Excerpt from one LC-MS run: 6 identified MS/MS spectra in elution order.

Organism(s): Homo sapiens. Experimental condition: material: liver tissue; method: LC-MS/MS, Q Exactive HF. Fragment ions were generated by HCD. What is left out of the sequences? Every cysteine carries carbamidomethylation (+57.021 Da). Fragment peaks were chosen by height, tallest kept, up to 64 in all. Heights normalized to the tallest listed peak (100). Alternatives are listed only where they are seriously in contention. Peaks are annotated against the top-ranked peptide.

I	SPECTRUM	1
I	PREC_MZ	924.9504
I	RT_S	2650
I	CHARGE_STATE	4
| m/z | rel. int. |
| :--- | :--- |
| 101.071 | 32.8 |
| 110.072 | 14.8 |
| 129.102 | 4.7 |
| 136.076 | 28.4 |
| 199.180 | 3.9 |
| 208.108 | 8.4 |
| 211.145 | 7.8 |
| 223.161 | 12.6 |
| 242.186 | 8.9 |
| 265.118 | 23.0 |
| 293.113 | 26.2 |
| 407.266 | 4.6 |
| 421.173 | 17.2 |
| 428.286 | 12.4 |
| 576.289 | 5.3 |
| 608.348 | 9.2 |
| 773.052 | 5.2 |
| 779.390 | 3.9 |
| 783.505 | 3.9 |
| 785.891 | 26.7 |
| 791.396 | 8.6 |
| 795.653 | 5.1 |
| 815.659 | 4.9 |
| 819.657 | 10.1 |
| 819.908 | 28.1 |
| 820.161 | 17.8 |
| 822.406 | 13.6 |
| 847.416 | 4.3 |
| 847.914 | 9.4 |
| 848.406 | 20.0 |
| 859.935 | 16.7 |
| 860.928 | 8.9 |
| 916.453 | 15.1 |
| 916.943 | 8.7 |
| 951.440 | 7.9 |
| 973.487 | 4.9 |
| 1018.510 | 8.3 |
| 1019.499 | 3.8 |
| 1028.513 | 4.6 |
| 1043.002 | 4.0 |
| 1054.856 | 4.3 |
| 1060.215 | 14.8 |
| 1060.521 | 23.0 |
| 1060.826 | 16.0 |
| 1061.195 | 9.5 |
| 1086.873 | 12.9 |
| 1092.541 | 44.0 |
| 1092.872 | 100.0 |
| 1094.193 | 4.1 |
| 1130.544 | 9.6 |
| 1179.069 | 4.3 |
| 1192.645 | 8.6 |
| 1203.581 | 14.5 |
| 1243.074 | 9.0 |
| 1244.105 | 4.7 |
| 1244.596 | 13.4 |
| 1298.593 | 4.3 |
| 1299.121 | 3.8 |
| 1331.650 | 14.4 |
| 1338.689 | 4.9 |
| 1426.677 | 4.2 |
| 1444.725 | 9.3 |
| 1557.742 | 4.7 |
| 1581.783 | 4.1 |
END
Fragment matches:
101.071	imm Q
110.072	imm H
136.076	imm Y
265.118	a2
293.113	b2
407.266	int PPLV
421.173	b3
576.289	y5
791.396	y15²⁺
819.657	y31⁴⁺
819.908	y31⁴⁺ iso1
820.161	y31⁴⁺ iso2
848.406	y8
859.935	y16²⁺
1018.510	y10
1092.541	y31³⁺
1092.872	y31³⁺ iso1
1179.069	y22²⁺
1203.581	y12
1243.074	y24²⁺
1298.593	y25-NH3²⁺
1331.650	y13
1426.677	y27-NH3²⁺
1444.725	y14
1581.783	y15
Candidate sequences:
* YEQPPLVQQQGAGSEHIDHHIQGQGLSGQGLCAR with an M+1 precursor, 90%
Modified residues: only the fixed ones
From protein: Drebrin-like protein (DBNL, Q9UJU6)
Location: 344-377
Order not shown by the fragments: Y1-E2, P4-Q10, G11-A12, G13-D18, G23-Q24, G25-L26, S27-Q29, G30-R34

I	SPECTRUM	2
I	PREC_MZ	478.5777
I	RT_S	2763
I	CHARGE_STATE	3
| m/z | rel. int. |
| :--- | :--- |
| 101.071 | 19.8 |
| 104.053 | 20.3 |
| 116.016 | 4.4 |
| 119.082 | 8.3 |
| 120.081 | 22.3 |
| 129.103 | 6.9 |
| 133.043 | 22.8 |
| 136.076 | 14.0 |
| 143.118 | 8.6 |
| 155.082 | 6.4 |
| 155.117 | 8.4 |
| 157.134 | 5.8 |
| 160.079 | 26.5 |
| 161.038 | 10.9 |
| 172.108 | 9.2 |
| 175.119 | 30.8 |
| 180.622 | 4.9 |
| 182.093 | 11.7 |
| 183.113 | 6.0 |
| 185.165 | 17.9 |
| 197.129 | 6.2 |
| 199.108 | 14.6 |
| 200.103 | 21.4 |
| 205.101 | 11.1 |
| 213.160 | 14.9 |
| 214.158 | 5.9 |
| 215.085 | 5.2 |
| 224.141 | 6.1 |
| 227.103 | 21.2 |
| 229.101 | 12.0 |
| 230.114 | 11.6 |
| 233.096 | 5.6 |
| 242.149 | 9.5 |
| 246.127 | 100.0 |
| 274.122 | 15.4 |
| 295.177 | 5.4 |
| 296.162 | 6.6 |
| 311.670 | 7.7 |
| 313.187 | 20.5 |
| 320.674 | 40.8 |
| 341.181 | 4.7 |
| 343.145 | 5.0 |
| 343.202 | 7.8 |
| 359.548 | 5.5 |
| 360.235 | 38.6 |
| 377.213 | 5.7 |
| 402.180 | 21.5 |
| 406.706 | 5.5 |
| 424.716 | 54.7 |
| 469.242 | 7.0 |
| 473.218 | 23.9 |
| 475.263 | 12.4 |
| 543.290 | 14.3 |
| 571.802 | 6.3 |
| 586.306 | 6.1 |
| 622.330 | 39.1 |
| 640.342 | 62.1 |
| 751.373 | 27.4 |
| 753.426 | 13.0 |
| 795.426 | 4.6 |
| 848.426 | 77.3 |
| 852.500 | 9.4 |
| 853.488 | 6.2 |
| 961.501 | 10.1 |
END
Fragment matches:
101.071	imm Q
120.081	imm F
133.043	a1
172.108	y3-NH3²⁺
175.119	y1
180.622	y3²⁺
199.108	int PE-CO
200.103	int QA
227.103	int PE
242.149	int IQ
246.127	a2
274.122	b2
311.670	y5²⁺
313.187	int IQA
360.235	y3
402.180	b3
424.716	y7²⁺
473.218	b4
475.263	y4
571.802	y10-H2O²⁺
586.306	b5
622.330	y5
751.373	y6
848.426	y7
961.501	y8
Candidate sequences:
* CIQALPEFDGKR, 99%
Modified residues: only the fixed ones
Order not shown by the fragments: C1-I2, G10-K11

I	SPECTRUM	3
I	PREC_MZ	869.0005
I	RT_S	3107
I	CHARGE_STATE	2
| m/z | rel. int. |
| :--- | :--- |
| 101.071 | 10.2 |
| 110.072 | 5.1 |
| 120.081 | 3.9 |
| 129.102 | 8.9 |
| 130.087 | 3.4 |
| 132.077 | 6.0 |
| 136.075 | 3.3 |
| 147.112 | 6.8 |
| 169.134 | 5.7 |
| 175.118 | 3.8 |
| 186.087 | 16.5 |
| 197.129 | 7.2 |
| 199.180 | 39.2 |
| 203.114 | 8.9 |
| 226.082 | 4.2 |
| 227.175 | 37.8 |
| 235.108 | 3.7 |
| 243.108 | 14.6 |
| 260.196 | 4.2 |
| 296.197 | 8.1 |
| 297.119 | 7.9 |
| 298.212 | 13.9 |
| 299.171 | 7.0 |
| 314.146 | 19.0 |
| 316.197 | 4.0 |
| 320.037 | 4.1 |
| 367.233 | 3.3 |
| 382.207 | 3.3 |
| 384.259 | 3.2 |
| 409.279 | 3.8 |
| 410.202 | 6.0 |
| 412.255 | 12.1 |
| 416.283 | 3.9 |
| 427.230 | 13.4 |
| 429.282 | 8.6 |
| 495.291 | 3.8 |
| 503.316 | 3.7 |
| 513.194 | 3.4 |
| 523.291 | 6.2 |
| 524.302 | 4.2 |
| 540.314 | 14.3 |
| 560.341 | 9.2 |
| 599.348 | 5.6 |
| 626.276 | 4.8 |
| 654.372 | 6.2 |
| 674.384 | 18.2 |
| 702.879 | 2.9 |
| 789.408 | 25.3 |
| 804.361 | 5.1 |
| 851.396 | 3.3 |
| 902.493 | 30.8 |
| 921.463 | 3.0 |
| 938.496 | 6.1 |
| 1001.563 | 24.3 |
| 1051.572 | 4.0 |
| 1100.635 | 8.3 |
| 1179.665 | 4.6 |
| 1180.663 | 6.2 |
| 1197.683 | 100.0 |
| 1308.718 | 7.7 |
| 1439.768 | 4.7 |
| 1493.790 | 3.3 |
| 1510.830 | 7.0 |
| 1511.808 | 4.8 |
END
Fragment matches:
101.071	imm Q
129.102	y1-H2O
130.087	y1-NH3
147.112	y1
169.134	int PV-CO
186.087	int AN
197.129	int PV
199.180	a2
227.175	b2
243.108	int NQ
260.196	y2
296.197	int PVV
298.212	b3
299.171	int IAN
314.146	int ANQ
384.259	a4
409.279	int PVVI
412.255	b4
416.283	y4
427.230	int IANQ
503.316	y5
523.291	b5-NH3
540.314	b5
560.341	y6
599.348	y12²⁺
654.372	y13-H2O²⁺
674.384	y7
789.408	y8
902.493	y9
1001.563	y10
1100.635	y11
1179.665	y12-H2O
1180.663	y12-NH3
1197.683	y12
1308.718	y13-NH3
1439.768	y14
1493.790	y15-NH3
1510.830	y15
Candidate sequences:
* IIANQPVVIDNGSGVIK, 99%
Modified residues: none
From protein: Beta-centractin (ACTR1B, P42025)
Location: 6-22
Order not shown by the fragments: G14-V15

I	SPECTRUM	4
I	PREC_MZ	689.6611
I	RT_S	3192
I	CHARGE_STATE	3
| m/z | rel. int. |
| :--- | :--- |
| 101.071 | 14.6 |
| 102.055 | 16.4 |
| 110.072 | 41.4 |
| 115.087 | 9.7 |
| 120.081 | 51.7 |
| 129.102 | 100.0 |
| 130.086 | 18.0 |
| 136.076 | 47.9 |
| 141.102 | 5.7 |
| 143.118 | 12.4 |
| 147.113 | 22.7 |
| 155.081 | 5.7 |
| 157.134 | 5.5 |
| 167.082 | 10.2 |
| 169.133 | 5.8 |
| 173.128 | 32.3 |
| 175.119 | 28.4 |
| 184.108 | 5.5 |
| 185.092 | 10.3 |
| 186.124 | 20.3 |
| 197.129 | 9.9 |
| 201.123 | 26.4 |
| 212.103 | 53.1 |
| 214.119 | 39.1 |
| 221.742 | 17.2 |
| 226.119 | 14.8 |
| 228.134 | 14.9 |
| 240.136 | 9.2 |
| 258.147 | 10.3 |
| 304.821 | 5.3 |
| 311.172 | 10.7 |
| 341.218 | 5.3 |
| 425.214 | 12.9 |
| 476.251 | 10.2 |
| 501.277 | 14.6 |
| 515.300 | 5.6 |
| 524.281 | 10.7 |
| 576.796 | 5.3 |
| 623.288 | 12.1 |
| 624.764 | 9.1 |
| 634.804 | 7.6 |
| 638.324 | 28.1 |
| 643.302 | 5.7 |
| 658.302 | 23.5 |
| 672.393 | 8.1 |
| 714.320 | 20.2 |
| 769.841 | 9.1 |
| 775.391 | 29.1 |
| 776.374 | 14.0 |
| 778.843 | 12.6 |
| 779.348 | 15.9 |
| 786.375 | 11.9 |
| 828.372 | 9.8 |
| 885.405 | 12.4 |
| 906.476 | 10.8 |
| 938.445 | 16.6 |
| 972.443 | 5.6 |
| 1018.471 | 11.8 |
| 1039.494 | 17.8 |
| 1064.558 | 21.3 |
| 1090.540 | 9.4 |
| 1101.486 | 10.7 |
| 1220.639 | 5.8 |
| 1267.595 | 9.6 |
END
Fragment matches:
102.055	imm E
110.072	imm H
136.076	imm Y
173.128	a2
175.119	y1
201.123	b2
311.172	int PNV
425.214	y3
524.281	y4
576.796	y9²⁺
638.324	y5
714.320	y11²⁺
769.841	y12-H2O²⁺
775.391	y6
778.843	y12²⁺
779.348	y12²⁺ iso1
828.372	y13²⁺
885.405	y14²⁺
938.445	y7
1039.494	y8
1267.595	y10
Candidate sequences:
* LSPNVECDLTYHNVYSR, 99%
Modified residues: only the fixed ones
From protein: Ubiquitin-protein ligase E3A (UBE3A, Q05086)
Location: 263-279
Order not shown by the fragments: L1-S2, Y15-S16

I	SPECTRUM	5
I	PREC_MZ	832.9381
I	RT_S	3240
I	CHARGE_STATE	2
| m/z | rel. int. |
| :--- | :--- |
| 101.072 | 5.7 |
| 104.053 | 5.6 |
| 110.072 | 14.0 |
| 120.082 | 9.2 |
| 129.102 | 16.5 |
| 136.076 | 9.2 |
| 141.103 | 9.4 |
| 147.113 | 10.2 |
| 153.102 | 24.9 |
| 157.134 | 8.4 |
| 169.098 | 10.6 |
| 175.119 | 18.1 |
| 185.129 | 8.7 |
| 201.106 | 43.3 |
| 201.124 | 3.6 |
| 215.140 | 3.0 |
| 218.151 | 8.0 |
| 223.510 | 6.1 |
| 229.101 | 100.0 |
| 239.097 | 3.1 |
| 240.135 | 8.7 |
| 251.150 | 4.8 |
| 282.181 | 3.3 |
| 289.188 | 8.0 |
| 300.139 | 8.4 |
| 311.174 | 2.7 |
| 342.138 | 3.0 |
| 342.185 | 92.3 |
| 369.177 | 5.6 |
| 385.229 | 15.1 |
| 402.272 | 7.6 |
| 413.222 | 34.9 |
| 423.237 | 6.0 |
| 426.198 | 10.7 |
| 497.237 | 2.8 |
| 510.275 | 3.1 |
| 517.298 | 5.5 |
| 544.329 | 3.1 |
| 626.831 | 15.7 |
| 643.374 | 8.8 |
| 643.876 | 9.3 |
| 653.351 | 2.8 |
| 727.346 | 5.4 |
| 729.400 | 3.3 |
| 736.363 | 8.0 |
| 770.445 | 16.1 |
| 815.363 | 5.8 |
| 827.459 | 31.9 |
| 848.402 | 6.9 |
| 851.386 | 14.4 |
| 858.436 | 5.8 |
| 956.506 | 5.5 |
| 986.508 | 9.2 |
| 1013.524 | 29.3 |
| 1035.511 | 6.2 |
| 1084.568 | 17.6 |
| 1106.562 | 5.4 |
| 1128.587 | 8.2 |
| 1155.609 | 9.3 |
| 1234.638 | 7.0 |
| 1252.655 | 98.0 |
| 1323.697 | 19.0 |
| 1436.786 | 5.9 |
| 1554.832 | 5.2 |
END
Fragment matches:
104.053	imm M
129.102	y1-H2O
141.103	int AP-CO
147.113	y1
157.134	int LA-CO
169.098	int AP
185.129	int LA
201.106	a2
201.124	y2-NH3
218.151	y2
229.101	b2
240.135	int APA
282.181	int LAP
289.188	y3
311.174	int APAA
342.185	b3
369.177	int PGVD
385.229	a4
402.272	y4
413.222	b4
426.198	int PAAGE
510.275	b5
517.298	y5
626.831	y14²⁺
653.351	y15-H2O²⁺
770.445	y8
827.459	y9
956.506	y10
1013.524	y11
1084.568	y12
1155.609	y13
1234.638	y14-H2O
1252.655	y14
1323.697	y15
1436.786	y16
Candidate sequences:
* PMLAPAAGEGPGVDLAAK, 99%
Modified residues: none
From protein: Nicotinate phosphoribosyltransferase (NAPRT, Q6XQN6)
Location: 228-245
Order not shown by the fragments: P1-M2, P11-V13

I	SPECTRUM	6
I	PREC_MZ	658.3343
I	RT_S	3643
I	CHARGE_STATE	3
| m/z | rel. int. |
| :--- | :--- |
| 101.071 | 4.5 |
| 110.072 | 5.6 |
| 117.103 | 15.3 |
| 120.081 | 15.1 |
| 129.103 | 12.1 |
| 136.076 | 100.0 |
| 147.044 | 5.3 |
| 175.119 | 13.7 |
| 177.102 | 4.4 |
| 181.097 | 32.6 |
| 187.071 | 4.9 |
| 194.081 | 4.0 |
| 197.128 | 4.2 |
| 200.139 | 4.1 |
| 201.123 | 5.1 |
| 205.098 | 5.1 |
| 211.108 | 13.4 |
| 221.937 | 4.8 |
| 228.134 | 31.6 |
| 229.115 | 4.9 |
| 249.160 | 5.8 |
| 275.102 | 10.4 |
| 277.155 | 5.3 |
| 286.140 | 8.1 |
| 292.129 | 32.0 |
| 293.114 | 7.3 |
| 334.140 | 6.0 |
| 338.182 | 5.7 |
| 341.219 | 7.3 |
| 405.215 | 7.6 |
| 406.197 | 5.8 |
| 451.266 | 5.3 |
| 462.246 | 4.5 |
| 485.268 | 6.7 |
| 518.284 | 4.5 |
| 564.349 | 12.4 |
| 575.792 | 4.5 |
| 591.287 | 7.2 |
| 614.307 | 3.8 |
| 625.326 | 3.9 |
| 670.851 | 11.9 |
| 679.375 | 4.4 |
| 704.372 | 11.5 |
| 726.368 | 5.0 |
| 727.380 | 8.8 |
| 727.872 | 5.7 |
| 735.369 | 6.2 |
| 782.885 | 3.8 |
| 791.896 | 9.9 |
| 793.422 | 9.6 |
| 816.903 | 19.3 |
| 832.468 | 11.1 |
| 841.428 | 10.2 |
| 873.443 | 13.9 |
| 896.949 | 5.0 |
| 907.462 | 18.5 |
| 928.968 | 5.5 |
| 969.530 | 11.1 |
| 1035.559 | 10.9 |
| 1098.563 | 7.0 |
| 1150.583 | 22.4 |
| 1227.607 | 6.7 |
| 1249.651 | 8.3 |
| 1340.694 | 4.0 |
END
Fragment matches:
101.071	imm Q
120.081	imm F
136.076	imm Y
175.119	y1
177.102	int GF-CO
187.071	int EG
200.139	int QV-CO
205.098	int GF
228.134	int QV
249.160	int LY-CO
275.102	b2-NH3
277.155	int LY
286.140	int VEG
292.129	b2
334.140	int EGF
338.182	y2
451.266	y3
518.284	y8²⁺
564.349	y4
575.792	y9²⁺
625.326	y10²⁺
679.375	y5
727.380	y12²⁺
782.885	y13-H2O²⁺
791.896	y13²⁺
793.422	y6
841.428	y14²⁺
896.949	y15-NH3²⁺
907.462	y7
1035.559	y8
1150.583	y9
1249.651	y10
Candidate sequences:
* YQVEGFVDKNNDLLYR, 90%
Modified residues: none
From protein: Unconventional myosin-Ib (MYO1B, O43795)
Location: 521-536
Order not shown by the fragments: Y1-Q2, G5-F6